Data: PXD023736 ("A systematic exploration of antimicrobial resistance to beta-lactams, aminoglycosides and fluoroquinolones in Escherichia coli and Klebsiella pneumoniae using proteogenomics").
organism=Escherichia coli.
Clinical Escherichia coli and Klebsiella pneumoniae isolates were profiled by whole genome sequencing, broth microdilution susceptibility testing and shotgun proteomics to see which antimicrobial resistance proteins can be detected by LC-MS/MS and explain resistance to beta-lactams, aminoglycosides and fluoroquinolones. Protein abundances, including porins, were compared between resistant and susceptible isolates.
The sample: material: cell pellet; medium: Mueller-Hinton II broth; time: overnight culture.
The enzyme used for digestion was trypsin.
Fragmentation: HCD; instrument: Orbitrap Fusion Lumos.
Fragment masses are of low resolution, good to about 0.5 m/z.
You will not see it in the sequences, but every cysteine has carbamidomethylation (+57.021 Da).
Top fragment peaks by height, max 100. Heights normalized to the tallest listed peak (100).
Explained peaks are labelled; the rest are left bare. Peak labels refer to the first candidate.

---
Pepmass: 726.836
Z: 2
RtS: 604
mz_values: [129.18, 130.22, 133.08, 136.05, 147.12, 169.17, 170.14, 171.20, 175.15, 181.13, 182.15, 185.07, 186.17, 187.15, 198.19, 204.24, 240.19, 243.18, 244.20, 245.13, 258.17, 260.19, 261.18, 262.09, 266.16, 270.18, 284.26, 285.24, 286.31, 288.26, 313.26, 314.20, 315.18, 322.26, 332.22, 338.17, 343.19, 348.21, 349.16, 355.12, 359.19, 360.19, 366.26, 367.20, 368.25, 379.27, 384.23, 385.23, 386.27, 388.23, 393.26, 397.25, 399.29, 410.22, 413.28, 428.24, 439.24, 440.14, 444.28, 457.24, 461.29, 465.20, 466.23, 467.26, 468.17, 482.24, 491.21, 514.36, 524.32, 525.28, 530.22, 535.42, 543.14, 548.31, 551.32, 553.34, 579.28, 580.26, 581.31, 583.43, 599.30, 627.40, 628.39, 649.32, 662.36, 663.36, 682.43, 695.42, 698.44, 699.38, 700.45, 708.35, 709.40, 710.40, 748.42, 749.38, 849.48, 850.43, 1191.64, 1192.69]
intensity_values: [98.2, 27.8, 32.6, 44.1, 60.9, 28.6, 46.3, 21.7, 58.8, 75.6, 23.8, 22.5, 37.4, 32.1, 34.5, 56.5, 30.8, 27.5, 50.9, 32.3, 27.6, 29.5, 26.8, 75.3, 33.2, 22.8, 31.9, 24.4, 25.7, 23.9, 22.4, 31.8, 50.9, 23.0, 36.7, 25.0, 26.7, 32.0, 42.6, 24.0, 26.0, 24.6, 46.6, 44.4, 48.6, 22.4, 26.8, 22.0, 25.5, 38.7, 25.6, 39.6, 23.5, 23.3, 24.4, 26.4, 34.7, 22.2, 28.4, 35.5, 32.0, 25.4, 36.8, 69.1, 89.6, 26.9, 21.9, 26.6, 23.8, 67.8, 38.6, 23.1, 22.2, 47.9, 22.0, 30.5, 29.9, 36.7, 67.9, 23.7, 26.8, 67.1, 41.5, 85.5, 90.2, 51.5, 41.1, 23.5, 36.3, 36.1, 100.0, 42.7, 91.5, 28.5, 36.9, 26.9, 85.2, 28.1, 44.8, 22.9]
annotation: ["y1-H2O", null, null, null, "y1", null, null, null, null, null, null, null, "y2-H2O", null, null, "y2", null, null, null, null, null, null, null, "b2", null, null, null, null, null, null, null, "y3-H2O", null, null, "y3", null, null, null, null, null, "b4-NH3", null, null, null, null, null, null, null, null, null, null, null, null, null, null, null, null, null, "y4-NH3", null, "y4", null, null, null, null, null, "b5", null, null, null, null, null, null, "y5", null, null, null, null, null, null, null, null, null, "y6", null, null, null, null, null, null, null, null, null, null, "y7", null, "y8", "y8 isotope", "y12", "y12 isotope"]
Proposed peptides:
1. NM[+15.9949]GGDITVTSEQGK: 99%
Molecular formula: C57H97N17O25S; Calculated mass: 1451.6562 Da; Backbone bonds with an ion: 10 of 13; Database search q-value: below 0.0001; Neutral mass: 1451.657 Da; Stretches of unproven order: N1-M2, G3-D5